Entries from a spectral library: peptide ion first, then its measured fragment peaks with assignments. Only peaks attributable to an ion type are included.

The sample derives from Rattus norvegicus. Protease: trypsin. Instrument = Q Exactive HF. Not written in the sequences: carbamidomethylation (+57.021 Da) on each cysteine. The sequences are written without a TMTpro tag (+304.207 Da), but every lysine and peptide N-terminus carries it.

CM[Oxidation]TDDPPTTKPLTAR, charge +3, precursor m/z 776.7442
2328.219 = 5 [precursor]
1500.871 = 3 [y11]
1385.843 = 100 [y10]
1367.823 = 7 [y10-18]
1288.790 = 15 [y9]
1191.738 = 3 [y8]
1090.690 = 2 [y7]
989.642 = 2 [y6]
943.381 = 16 [b5]
879.383 = 32 [b5-64]
829.509 = 2 [int(PPTTK)]
828.355 = 2 [b4]
764.357 = 4 [b4-64]
557.340 = 5 [y5]
465.245 = 3 [b1]
305.214 = 3 [intact tag]
175.119 = 3 [y1]
Match probability: 0.99

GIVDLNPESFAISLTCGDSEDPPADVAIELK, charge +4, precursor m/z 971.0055
1447.776 = 20 [b11]
1376.740 = 6 [b10]
1358.728 = 23 [b10-18]
1356.808 = 54 [y10]
1259.754 = 7 [y9]
1229.674 = 12 [b9]
1211.659 = 21 [b9-18]
1142.638 = 16 [b8]
916.543 = 100 [b6]
877.568 = 14 [y5]
806.531 = 16 [y4]
802.500 = 21 [b5]
693.447 = 29 [y3]
689.416 = 16 [b4]
574.389 = 7 [b3]
564.404 = 27 [y2]
551.284 = 6 [int(PPADVA)]
532.241 = 6 [int(PESFA)]
451.320 = 48 [y1]
381.177 = 19 [int(DPPA)]
314.135 = 6 [int(PES)]
305.215 = 6 [intact tag]
296.125 = 20 [int(PES-18)]
284.124 = 6 [int(PAD)]
227.103 = 10 [int(PE)]
120.081 = 20 [imm F]
Match probability: 0.99